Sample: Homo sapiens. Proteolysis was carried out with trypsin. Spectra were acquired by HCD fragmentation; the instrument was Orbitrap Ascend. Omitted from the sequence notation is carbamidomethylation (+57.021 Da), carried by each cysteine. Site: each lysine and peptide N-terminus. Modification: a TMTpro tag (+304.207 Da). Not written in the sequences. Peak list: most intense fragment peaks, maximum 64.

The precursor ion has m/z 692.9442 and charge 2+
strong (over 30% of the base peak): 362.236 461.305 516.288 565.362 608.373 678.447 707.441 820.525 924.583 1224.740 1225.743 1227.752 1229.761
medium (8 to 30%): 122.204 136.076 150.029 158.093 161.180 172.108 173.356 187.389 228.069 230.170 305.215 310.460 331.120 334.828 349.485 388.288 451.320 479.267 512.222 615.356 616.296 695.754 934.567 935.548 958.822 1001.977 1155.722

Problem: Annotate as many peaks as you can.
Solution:
- 451.320: y1+
- 565.362: y2+
- 678.447: y3+
- 924.583: y5+
- 362.236: b1+
- 461.305: b2+
- 608.373: b3+
- 707.441: b4+
- 820.525: b5+
- 934.567: b6+
- 305.215: tag ion

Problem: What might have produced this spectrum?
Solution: GVFVLNK
Certainty: very strong

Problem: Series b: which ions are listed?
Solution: b1, b2, b3, b4, b5 and b6.